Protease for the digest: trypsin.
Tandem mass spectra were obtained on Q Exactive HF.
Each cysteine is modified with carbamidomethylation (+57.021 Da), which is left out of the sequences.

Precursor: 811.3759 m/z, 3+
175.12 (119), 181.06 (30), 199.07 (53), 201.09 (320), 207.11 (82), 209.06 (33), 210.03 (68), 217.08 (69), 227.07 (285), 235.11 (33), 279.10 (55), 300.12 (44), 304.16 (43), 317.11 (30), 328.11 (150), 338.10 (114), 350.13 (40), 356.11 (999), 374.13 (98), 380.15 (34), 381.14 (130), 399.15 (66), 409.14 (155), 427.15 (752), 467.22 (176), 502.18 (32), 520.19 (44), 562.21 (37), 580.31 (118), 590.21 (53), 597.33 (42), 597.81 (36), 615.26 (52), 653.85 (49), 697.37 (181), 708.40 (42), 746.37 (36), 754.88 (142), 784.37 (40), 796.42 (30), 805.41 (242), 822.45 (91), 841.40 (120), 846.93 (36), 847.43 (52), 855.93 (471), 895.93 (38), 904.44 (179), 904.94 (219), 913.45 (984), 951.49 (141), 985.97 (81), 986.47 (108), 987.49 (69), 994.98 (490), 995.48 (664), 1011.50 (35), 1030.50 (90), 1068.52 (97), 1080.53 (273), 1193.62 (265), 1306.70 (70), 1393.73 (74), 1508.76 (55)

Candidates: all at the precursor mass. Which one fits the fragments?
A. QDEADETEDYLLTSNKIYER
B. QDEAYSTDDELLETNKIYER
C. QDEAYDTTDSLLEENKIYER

It's C: QDEAYDTTDSLLEENKIYER. Matched b and y ions: 8 for A, 9 for B and 20 for C.

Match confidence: 99%
Assignments:
  175.12 y(1)
  304.16 y(2)
  467.22 y(3)
  580.31 y(4)
  708.40 y(5)
  822.45 y(6)
  951.49 y(7)
  1080.53 y(8)
  1193.62 y(9)
  1306.70 y(10)
  653.85 y(10)++
  1393.73 y(11)
  697.37 y(11)++
  1508.76 y(12)
  754.88 y(12)++
  805.41 y(13)++
  855.93 y(14)++
  913.45 y(15)++
  994.98 y(16)++
  1030.50 y(17)++
  746.37 y(12)-NH3++
  846.93 y(14)-H2O++
  904.44 y(15)-H2O++
  904.94 y(15)-NH3++
  985.97 y(16)-H2O++
  986.47 y(16)-NH3++
  227.07 b(2)-NH3
  356.11 b(3)-NH3
  427.15 b(4)-NH3
  590.21 b(5)-NH3
  199.07 int(DT-H2O)
  201.09 int(EA)
  207.11 int(AY-CO)
  217.08 int(DT)
  235.11 int(AY)
  279.10 int(YD)
  350.13 int(AYD)
  380.15 int(YDT)
  847.43 y(14)-H2O++ isotope
  995.48 y(16)++ isotope